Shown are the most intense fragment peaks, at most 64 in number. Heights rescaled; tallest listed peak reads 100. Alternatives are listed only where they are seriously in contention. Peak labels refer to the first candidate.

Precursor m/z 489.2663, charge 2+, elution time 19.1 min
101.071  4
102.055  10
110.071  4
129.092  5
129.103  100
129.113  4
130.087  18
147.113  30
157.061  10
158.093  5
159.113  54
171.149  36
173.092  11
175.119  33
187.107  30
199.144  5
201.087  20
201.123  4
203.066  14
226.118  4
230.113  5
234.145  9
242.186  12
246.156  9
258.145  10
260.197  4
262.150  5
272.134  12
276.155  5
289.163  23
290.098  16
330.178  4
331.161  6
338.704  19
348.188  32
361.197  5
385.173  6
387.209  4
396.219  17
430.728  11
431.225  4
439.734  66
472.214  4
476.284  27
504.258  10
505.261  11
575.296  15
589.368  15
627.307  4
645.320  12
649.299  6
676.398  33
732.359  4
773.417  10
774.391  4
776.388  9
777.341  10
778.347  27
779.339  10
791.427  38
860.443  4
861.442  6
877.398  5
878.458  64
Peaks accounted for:
y1 +K 147.11
y2 +S 234.15
y3 +N 348.19
y4 +K 476.28
y5 +L 589.37
y6 +S 676.40
y6(2+) 338.70
y7 +D 791.43
y7(2+) 396.22
y8 +S 878.46
y8(2+) 439.73
b2 +VS 187.11
y1-18 129.10
y1-17 130.09
y3-18 330.18
y3-17 331.16
y7-18 773.42
y7-18(2+) 387.21
y8-18 860.44
y8-18(2+) 430.73
y8-17(2+) 431.23
a2 159.11
int(SL) 201.12
int(SD) 203.07
int(LK) 242.19
int(SDS) 290.10
Putative IDs: {"VSDSLKNSK": "firm, 99%"}
Mods: none | Theoretical neutral mass: 976.5189 Da | Precursor mass error: -0.9 ppm | Intensity explained: 63%

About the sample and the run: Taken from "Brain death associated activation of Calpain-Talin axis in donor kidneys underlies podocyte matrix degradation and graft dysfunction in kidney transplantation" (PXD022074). Species of origin: Homo sapiens. The sample: run type: fraction series; material: kidney cortex biopsy, pooled; fraction: gel slice 05. Protein digestion was performed with trypsin. Tandem mass spectra were obtained on Q Exactive HF.